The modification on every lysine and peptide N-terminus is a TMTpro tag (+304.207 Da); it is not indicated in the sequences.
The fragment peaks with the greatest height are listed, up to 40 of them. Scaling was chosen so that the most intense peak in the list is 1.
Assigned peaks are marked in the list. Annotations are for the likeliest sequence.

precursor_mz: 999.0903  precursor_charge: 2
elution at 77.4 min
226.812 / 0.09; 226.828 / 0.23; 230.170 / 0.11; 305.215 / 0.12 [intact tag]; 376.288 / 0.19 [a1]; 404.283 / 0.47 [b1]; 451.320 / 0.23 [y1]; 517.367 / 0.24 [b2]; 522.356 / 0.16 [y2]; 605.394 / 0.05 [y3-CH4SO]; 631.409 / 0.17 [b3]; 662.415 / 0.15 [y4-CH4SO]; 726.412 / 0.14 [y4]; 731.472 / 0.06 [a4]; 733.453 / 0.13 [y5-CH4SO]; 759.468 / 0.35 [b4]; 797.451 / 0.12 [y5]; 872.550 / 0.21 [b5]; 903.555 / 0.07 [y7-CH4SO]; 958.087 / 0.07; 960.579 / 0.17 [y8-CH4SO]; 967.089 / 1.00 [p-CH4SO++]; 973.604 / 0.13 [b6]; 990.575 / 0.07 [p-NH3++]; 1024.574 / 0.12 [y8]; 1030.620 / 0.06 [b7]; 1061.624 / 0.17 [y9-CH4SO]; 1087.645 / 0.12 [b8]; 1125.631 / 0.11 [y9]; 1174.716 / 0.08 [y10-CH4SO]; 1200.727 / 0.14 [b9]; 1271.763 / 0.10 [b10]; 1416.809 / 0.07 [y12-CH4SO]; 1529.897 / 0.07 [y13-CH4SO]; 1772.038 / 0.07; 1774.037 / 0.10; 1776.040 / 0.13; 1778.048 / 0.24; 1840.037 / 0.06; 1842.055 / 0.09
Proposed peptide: VINQLTGGLAGM(ox)AK (confident)
Elemental formula: C75[13C]14H155N19[15N]4O25S
Error: +1.2 ppm
Explained intensity: 82%
Backbone bonds with an ion: 12 of 13
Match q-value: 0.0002
Precursor neutral mass: 1996.166 Da

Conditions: Proteins were proteolysed with trypsin. Tandem mass spectra were obtained on Orbitrap Fusion Lumos.